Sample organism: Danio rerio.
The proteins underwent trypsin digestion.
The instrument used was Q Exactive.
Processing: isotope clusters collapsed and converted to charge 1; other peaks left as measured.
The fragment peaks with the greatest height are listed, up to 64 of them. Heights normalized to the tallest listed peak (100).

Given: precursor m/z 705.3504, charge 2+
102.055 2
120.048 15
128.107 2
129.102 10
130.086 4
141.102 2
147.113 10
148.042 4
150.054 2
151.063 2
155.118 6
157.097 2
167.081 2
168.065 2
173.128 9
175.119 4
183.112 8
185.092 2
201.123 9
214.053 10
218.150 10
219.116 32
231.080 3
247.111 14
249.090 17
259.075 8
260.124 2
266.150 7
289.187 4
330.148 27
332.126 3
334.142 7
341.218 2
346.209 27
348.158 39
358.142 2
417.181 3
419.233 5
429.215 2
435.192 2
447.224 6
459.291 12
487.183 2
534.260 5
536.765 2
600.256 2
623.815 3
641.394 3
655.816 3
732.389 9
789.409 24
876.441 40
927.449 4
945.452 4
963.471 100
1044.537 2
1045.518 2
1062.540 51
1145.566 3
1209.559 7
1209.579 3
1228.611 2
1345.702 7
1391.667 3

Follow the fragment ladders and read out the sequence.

For precursor m/z 705.3504 and charge 2+: neutral mass 1408.686 Da.

y fragments, read from the C-terminus, starting with one water and one proton (19.018):
y1 147.113: +128.095 = K
y2 218.150: +71.037 = A
y3 289.187: +71.037 = A
y4 346.209: +57.022 = G
y5 459.291: +113.082 = L/I
y? 732.389: +273.098 = a gap that may be C(+57.02) + L/I, or S + W (this step gives no order)
y? 789.409: +57.020 = G
y? 876.441: +87.032 = S
y? 963.471: +87.030 = S
y? 1062.540: +99.069 = V
y? 1209.579: +147.039 = M(+15.99)
What remains between the final y ion and the whole peptide (MH+)? 200.11 = a gap that may be L/I + S, or T + V (this step gives no order)

b ladder (N-terminus first), start = proton (1.007):
b2 201.123: +200.116 = a gap that may be L/I + S, or T + V (this step gives no order)
b3 348.158: +147.035 = M(+15.99)
b4 447.224: +99.066 = V
b5 534.260: +87.036 = S

From these steps alone: [200.116 Da]M(+15.99)VSSG[273.098 Da]LGAAK. Any L could be I.

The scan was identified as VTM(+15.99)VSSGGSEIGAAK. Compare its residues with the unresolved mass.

200.116 = VT (calculated 200.116)
273.098 = GSE (calculated 273.096)
The whole peptide comes to 1408.687 Da, against 1408.686 measured.

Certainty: near certain
Peak assignments: {"102.06": "Imm-E", "129.10": "y1-H2O", "130.09": "y1-NH3", "147.11": "y1", "173.13": "a2", "183.11": "b2-H2O", "201.12": "b2", "218.15": "y2", "219.12": "internal M(+15.99)V-CO", "231.08": "internal TM(+15.99)-H2O", "247.11": "internal M(+15.99)V", "249.09": "internal TM(+15.99)", "289.19": "y3", "330.15": "b3-H2O", "334.14": "internal M(+15.99)VS", "346.21": "y4", "348.16": "b3", "419.23": "a4", "429.22": "b4-H2O", "435.19": "internal TM(+15.99)VS", "447.22": "b4", "459.29": "y5", "534.26": "b5", "623.82": "y14-CH4SO++", "655.82": "y14++", "732.39": "y8", "789.41": "y9", "876.44": "y10", "963.47": "y11", "1044.54": "y12-H2O", "1045.52": "y12-NH3", "1062.54": "y12", "1209.58": "y13"}